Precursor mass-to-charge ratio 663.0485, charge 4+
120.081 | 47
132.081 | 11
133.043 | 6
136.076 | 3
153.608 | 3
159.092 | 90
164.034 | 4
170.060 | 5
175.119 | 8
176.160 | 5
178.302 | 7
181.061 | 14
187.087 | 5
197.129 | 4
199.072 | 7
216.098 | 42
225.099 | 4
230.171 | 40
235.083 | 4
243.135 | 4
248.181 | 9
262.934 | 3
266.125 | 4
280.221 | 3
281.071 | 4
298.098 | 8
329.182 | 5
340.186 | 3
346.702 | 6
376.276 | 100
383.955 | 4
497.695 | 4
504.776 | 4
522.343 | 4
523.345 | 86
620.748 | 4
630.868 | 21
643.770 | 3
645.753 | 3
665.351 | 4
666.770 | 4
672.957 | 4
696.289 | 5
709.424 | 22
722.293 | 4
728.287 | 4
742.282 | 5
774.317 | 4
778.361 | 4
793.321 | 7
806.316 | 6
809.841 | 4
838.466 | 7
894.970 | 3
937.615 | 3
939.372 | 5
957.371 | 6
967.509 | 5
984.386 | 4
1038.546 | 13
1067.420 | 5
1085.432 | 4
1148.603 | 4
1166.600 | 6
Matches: {"SQLEC(+57.02)HSDQNM(+15.99)HQAEEWFK(+229.16)": 0.95}
Modified residues: carbamidomethylation on C5, oxidation on M11 and a TMT 6/10/11-plex tag on K19 | Elemental formula: C109[13C]4H166N31[15N]O38S2 | Calculated monoisotopic mass: 2648.1587 Da | Precursor mass error: +2.3 ppm | Backbone bonds with an ion: 11 of 18 | Species: Mus musculus | Observed mass: 2648.165 Da | Order taken from the database: S1-Q2, E4-D8, N10-H12
Assignments:
376.276	y_1
159.092	imm. W
523.345	y_2
120.081	imm. F
216.098	b_2
230.171	tag ion
709.424	y_3
1038.546	y_6
298.098	C(+57.02)H internal
199.072	b_2-NH3
838.466	y_4
133.043	imm. C(cam)
1166.600	y_7
957.371	b_8
806.316	b_13++
346.702	y_3-NH3++
742.282	b_12++
967.509	y_5
1067.420	b_9-H2O
329.182	b_3
939.372	b_8-H2O
243.135	LE internal
1148.603	y_7-H2O
225.099	HS internal
266.125	HQ internal
1085.432	b_9

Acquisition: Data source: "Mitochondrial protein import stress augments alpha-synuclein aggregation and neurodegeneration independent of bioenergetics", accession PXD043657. The specimen is from Mus musculus. Conditions of this sample: material: spinal cord, Triton X-100 insoluble fraction; extract: 0.5% Triton X-100 insoluble fraction. The sample was digested using trypsin. Measurements were performed with Orbitrap Fusion Lumos as the instrument.